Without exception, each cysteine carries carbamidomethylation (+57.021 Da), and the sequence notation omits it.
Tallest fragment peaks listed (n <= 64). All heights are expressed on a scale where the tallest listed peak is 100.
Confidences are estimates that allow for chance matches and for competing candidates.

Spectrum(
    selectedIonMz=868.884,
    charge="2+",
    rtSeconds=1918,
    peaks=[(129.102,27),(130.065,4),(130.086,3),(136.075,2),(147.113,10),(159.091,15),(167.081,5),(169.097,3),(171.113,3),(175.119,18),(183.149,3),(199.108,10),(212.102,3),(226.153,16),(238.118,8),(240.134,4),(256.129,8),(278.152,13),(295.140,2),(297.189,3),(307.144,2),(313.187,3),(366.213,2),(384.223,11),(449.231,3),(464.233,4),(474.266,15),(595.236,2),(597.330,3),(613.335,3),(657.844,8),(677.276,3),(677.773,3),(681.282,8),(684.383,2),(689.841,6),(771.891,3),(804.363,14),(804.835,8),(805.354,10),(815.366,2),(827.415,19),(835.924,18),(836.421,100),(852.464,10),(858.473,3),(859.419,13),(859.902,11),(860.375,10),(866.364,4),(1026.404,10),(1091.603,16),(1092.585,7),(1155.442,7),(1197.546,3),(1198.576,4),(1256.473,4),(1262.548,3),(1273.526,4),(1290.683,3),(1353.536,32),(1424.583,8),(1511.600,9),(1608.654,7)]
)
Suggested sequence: KPSAPTECGQGCWMK
P(correct): 0.99
Calculated monoisotopic mass: 1735.7480 Da; Bonds covered: 12 of 14; Order taken from the database: G9-Q10, G11-C12
Annotation: y11 at 1353.54, y1-18 at 129.10, b2 at 226.15, immonium W at 159.09, y2 at 278.15, b4 at 384.22, precursor-17^2+ at 860.38, y1 at 147.11, y8 at 1026.40, y13 at 1511.60, PSA internal at 256.13, PSA-18 internal at 238.12, y12 at 1424.58, y14^2+ at 804.84, y5 at 681.28, y9 at 1155.44, y14 at 1608.65, y7 at 866.36, y3 at 464.23, y10 at 1256.47, b12 at 1273.53, b3 at 313.19, y11^2+ 13C at 677.77, y1-17 at 130.09, y11^2+ at 677.28, b4-18 at 366.21

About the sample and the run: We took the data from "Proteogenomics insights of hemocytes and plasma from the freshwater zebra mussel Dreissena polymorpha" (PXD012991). Biological source: Dreissena polymorpha. The protease used was trypsin. The instrument used was Q Exactive.